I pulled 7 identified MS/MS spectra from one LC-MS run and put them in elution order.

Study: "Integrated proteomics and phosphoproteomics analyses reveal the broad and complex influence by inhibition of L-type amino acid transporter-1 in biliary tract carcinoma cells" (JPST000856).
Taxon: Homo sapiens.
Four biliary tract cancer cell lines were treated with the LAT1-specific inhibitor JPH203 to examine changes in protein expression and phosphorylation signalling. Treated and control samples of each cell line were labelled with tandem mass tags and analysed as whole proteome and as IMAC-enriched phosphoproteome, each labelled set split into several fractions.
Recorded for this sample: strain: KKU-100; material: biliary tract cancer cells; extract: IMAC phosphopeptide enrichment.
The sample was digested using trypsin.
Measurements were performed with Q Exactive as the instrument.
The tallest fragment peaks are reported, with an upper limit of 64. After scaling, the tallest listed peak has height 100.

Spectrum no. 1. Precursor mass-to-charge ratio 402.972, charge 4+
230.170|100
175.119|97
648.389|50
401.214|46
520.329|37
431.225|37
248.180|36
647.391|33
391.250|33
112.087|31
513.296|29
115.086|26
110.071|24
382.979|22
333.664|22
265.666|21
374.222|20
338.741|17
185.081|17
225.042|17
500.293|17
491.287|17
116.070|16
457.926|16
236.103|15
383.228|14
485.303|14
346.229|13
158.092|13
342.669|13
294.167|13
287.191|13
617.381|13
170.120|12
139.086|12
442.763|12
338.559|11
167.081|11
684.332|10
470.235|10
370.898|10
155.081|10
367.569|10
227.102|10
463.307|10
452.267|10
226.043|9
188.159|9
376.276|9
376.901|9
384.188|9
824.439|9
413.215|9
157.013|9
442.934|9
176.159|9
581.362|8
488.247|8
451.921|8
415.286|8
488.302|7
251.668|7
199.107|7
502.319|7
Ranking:
- [TMT6plex]-GSRPGK[TMT6plex]S[Phospho]PER	almost certain, 99%
PTMs: a TMT 6/10/11-plex tag on the N-terminus, a TMT 6/10/11-plex tag on K6 and phosphorylation on S7 | Bonds covered: 5 of 9 | From protein: Nuclear receptor corepressor 1 (NCOR1, O75376) | Species: Homo sapiens
What each peak is:
  175.119 y1
  401.214 y3
  287.191 b1
  374.222 b2
  265.666 b3(2+)
  158.092 y1-NH3
  384.188 y3-NH3
  470.235 y4-H3PO4
  442.763 y6-H3PO4(2+)
  491.287 y7-H3PO4(2+)
  513.296 b3-NH3
  346.229 a2
  112.087 immonium R-NH3
  230.170 whole tag

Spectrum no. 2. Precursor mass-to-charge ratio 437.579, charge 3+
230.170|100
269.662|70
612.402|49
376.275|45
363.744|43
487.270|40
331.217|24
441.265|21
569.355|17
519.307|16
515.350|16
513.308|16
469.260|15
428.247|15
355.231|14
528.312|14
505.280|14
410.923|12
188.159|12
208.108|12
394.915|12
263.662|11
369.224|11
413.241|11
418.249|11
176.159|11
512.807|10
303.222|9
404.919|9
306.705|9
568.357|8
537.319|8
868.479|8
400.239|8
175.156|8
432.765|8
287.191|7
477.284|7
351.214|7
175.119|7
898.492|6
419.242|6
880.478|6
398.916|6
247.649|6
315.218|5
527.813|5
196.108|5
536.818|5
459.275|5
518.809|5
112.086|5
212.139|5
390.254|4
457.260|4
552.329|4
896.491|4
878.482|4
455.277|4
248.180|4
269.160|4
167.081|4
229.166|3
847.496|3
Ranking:
- [TMT6plex]-TSS[Phospho]PPRK[TMT6plex]	highly likely, 90%
- [TMT6plex]-TS[Phospho]SPPRK[TMT6plex]	less likely, 5%
Same sequence; the site is what is uncertain.
PTMs: a TMT 6/10/11-plex tag on the N-terminus, phosphorylation on S3 and a TMT 6/10/11-plex tag on K7 | Bonds covered: 5 of 6 | From protein: Serine/arginine repetitive matrix protein 1 (SRRM1, Q8IYB3) | Species: Homo sapiens
What each peak is, assuming the first:
  376.275 y1
  315.218 y3(2+)
  363.744 y4(2+)
  331.217 b1
  418.249 b2
  515.350 y2-NH3
  612.402 y3-NH3
  306.705 y3-NH3(2+)
  355.231 y4-NH3(2+)
  400.239 b2-H2O
  487.270 b3-H3PO4
  419.242 b6-H3PO4(2+)
  303.222 a1
  390.254 a2
  404.919 precursor-H3PO4(3+)
  351.214 internal PPR
  112.086 immonium R-NH3
  230.170 whole tag

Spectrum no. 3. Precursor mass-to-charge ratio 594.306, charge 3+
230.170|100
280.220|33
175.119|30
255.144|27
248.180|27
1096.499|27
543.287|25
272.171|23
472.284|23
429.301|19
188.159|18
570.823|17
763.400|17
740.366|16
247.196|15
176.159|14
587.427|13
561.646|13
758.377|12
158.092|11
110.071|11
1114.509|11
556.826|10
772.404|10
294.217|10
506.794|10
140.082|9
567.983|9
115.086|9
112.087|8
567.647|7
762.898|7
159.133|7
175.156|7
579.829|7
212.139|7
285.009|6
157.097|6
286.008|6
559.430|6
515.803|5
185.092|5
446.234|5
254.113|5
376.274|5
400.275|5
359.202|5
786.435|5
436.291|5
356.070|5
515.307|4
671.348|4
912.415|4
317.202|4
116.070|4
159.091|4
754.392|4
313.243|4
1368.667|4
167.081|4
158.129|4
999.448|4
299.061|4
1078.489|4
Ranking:
- [TMT6plex]-K[TMT6plex]PSGDS[Phospho]QPSSPR	almost certain, 99%
PTMs: a TMT 6/10/11-plex tag on the N-terminus, a TMT 6/10/11-plex tag on K1 and phosphorylation on S6 | Bonds covered: 8 of 11 | From protein: Rho GTPase-activating protein 39 (ARHGAP39, Q9C0H5) | Species: Homo sapiens
What each peak is:
  175.119 y1
  272.171 y2
  359.202 y3
  446.234 y4
  543.287 y5
  671.348 y6
  587.427 b1
  294.217 b1(2+)
  472.284 b5(2+)
  158.092 y1-NH3
  255.144 y2-NH3
  740.366 y7-H3PO4
  912.415 y9-H3PO4
  999.448 y10-H3PO4
  1096.499 y11-H3PO4
  506.794 b6-H3PO4(2+)
  570.823 b7-H3PO4(2+)
  559.430 a1
  561.646 precursor-H3PO4(3+)
  112.087 immonium R-NH3
  230.170 whole tag

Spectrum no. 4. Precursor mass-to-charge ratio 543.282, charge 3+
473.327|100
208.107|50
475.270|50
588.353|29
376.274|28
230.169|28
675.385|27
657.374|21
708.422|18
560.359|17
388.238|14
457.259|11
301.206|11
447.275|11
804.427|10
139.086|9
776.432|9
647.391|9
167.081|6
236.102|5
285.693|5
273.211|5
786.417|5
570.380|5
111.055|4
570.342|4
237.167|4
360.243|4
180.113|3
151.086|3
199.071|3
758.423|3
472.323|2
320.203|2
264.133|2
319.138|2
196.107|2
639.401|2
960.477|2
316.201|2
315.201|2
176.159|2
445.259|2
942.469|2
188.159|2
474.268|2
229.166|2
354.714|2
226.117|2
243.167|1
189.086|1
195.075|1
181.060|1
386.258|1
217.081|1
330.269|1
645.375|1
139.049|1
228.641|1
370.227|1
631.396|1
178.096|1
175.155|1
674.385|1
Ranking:
- [TMT6plex]-ASSLSESS[Phospho]PPK[TMT6plex]	highly likely, 95%
PTMs: a TMT 6/10/11-plex tag on the N-terminus, phosphorylation on S8 and a TMT 6/10/11-plex tag on K11 | Bonds covered: 9 of 10 | From protein: LIM domain and actin-binding protein 1 (LIMA1, Q9UHB6) | Species: Homo sapiens
What each peak is:
  376.274 y1
  473.327 y2
  237.167 y2(2+)
  570.380 y3
  285.693 y3(2+)
  301.206 b1
  388.238 b2
  475.270 b3
  588.353 b4
  675.385 b5
  804.427 b6
  639.401 y4-H3PO4
  320.203 y4-H3PO4(2+)
  370.227 b2-H2O
  457.259 b3-H2O
  570.342 b4-H2O
  657.374 b5-H2O
  786.417 b6-H2O
  960.477 b8-H3PO4
  273.211 a1
  360.243 a2
  447.275 a3
  560.359 a4
  647.391 a5
  776.432 a6
  189.086 internal SE-CO
  199.071 internal SE-H2O
  217.081 internal SE
  230.169 whole tag

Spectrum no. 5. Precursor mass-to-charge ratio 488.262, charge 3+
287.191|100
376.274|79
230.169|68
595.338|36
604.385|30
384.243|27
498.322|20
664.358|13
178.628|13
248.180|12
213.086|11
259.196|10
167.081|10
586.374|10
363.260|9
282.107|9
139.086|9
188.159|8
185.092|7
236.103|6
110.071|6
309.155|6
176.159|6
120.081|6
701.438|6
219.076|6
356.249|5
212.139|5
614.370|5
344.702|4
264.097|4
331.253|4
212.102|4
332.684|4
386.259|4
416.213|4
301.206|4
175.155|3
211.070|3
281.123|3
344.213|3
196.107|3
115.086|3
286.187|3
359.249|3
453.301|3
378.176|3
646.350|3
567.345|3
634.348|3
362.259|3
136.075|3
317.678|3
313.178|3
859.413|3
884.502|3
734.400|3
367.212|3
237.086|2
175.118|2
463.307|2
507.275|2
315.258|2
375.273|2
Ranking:
- [TMT6plex]-GPPNS[Phospho]PDLK[TMT6plex]	almost certain, 99%
PTMs: a TMT 6/10/11-plex tag on the N-terminus, phosphorylation on S5 and a TMT 6/10/11-plex tag on K9 | Bonds covered: 6 of 8 | From protein: Rho guanine nucleotide exchange factor 18 (ARHGEF18, Q6ZSZ5) | Species: Homo sapiens
What each peak is:
  376.274 y1
  604.385 y3
  701.438 y4
  287.191 b1
  384.243 b2
  595.338 b4
  359.249 y1-NH3
  586.374 y3-H2O
  884.502 y6-H3PO4
  664.358 b5-H3PO4
  259.196 a1
  356.249 a2
  453.301 a3
  567.345 a4
  185.092 internal PD-CO
  212.102 internal PN
  213.086 internal PD
  309.155 internal PPN
  230.169 whole tag

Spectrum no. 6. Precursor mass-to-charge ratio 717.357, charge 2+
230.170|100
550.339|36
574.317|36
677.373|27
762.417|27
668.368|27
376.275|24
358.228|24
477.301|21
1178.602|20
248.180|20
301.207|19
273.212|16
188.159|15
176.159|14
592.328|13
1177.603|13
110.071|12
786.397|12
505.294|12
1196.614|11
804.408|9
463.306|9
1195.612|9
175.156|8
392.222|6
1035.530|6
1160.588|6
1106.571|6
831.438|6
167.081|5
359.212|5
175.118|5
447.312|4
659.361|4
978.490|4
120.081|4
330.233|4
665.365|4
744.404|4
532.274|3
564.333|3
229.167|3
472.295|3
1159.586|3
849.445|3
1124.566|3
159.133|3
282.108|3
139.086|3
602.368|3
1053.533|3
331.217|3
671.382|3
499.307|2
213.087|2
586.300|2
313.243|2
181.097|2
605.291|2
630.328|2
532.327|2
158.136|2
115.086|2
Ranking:
- [TMT6plex]-AGFS[Phospho]PDSSK[TMT6plex]	almost certain, 99%
PTMs: a TMT 6/10/11-plex tag on the N-terminus, phosphorylation on S4 and a TMT 6/10/11-plex tag on K9 | Bonds covered: 8 of 8 | From protein: Mediator of RNA polymerase II transcription subunit 26 (MED26, O95402) | Species: Homo sapiens
What each peak is:
  376.275 y1
  463.306 y2
  550.339 y3
  665.365 y4
  762.417 y5
  301.207 b1
  358.228 b2
  505.294 b3
  532.327 y3-H2O
  744.404 y5-H2O
  831.438 y6-H3PO4
  1035.530 y8-H3PO4
  574.317 b4-H3PO4
  786.397 b6-H3PO4
  273.212 a1
  330.233 a2
  477.301 a3
  668.368 precursor-H3PO4(2+)
  213.087 internal PD
  120.081 immonium F
  230.170 whole tag

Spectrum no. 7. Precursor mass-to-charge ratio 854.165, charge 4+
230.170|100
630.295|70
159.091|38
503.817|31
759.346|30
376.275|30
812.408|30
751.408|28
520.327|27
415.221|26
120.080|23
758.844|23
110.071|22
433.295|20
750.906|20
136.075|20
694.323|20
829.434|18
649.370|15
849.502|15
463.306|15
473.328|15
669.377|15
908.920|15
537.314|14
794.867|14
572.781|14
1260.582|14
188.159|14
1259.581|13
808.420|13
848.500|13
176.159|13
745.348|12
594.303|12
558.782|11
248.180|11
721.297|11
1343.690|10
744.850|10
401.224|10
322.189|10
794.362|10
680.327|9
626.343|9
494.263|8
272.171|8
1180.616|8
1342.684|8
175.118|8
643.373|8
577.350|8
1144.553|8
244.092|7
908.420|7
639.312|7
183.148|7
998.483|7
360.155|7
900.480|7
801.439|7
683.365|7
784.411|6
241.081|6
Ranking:
- [TMT6plex]-GRAEGEWEDQEALDYFS[Phospho]DK[TMT6plex]ESGK[TMT6plex]	highly likely, 90%
PTMs: a TMT 6/10/11-plex tag on the N-terminus, phosphorylation on S17, a TMT 6/10/11-plex tag on K19 and a TMT 6/10/11-plex tag on K23 | Bonds covered: 13 of 22 | From protein: Bcl-2-associated transcription factor 1 (BCLAF1, Q9NYF8) | Species: Homo sapiens
What each peak is:
  376.275 y1
  433.295 y2
  520.327 y3
  649.370 y4
  503.817 y5(2+)
  643.373 b4
  322.189 b4(2+)
  829.434 b6
  415.221 b6(2+)
  1144.553 b8
  572.781 b8(2+)
  1259.581 b9
  630.295 b9(2+)
  694.323 b10(2+)
  758.844 b11(2+)
  794.362 b12(2+)
  908.420 b14(2+)
  669.377 y8-H3PO4(2+)
  750.906 y9-H3PO4(2+)
  808.420 y10-H3PO4(2+)
  900.480 y12-H3PO4(2+)
  626.343 b4-NH3
  683.365 b5-NH3
  812.408 b6-NH3
  998.483 b7-NH3
  801.439 a6
  244.092 internal DQ
  120.080 immonium F
  136.075 immonium Y
  159.091 immonium W
  230.170 whole tag
  751.408 y9-H3PO4(2+)+i
  759.346 b11(2+)+i
  794.867 b12(2+)+i
  908.920 b14(2+)+i
  1260.582 b9+i